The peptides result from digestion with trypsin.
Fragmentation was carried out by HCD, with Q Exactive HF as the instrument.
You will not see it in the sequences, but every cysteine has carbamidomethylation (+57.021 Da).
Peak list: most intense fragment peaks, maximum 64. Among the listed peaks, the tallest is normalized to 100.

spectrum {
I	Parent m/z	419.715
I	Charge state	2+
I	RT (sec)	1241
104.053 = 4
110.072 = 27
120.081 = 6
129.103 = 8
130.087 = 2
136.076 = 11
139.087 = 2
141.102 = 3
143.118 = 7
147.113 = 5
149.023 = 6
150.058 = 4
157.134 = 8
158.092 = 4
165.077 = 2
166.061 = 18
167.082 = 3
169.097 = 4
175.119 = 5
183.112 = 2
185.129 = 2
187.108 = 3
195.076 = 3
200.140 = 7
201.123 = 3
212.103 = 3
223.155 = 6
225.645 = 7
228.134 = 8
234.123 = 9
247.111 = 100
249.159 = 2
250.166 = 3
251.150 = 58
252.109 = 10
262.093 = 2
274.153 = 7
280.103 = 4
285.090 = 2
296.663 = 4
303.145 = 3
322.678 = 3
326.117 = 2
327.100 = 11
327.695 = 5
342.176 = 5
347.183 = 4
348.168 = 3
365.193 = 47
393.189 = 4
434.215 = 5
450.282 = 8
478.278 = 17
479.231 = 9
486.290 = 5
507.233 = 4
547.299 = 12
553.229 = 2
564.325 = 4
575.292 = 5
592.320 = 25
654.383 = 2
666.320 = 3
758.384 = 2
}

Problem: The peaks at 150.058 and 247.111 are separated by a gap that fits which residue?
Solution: The interval measures 97.053 and matches proline (P), residue mass 97.053.

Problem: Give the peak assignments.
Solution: 104.053 [imm. M]; 110.072 [imm. H]; 150.058 [y1]; 200.140 [int(NI-CO)]; 212.103 [int(NP)]; 223.155 [a2]; 228.134 [int(NI)]; 247.111 [y2]; 251.150 [b2]; 252.109 [int(HN)]; 296.663 [b5^2]; 342.176 [int(NIN)]; 347.183 [b3-H2O]; 348.168 [b3-NH3]; 365.193 [b3]; 450.282 [a4]; 478.278 [b4]; 564.325 [a5]; 575.292 [b5-NH3]; 592.320 [b5]

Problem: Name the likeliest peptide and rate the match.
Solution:
- IHNINPM (prob. 0.95)

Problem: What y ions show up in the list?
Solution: y1 and y2.

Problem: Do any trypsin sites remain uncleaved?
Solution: It has none.

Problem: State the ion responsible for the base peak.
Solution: The ion y2 accounts for m/z 247.111: the last 2 residues (PM), charge 1+.